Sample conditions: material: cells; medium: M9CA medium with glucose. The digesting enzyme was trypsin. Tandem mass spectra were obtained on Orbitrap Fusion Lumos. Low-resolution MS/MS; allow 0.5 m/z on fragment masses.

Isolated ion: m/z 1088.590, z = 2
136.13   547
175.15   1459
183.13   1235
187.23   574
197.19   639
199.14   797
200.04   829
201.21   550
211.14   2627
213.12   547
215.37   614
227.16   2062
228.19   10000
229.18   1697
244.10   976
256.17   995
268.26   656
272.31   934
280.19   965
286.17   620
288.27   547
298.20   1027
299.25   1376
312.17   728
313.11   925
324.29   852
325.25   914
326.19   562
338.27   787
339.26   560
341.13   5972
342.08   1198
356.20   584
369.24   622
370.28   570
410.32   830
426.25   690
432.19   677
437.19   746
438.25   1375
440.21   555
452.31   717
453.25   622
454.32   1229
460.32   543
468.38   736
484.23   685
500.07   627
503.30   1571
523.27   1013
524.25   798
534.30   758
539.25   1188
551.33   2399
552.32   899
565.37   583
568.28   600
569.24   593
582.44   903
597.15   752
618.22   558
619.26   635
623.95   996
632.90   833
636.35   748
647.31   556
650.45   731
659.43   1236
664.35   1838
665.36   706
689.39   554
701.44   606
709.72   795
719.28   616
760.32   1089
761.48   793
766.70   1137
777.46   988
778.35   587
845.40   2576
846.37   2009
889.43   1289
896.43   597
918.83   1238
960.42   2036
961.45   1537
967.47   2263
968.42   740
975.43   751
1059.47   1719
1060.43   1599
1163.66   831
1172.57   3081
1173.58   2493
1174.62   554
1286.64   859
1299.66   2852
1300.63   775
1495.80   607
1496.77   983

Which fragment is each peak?
175.15: y1
338.27: y2
701.44: y5
845.40: y7
960.42: y8
1059.47: y9
1172.57: y10
1495.80: y13
228.19: b2
341.13: b3
438.25: b4
778.35: b7
211.14: b2-NH3
324.29: b3-NH3
664.35: b6-NH3
760.32: b7-H2O
200.04: a2
313.11: a3
410.32: a4
539.25: a5
136.13: imm Y
665.36: b6-NH3 13C
961.45: y8 13C
1173.58: y10 13C

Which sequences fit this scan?
VQIPENPLILVDGSSYLYR (almost certain, 99%)

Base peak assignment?
m/z 228.19 = b2; the first 2 residues (VQ), charge 1+.

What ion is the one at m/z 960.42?
mz=960.42; ion=y8; description=the last 8 residues (DGSSYLYR), charge 1+

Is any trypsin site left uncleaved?
None.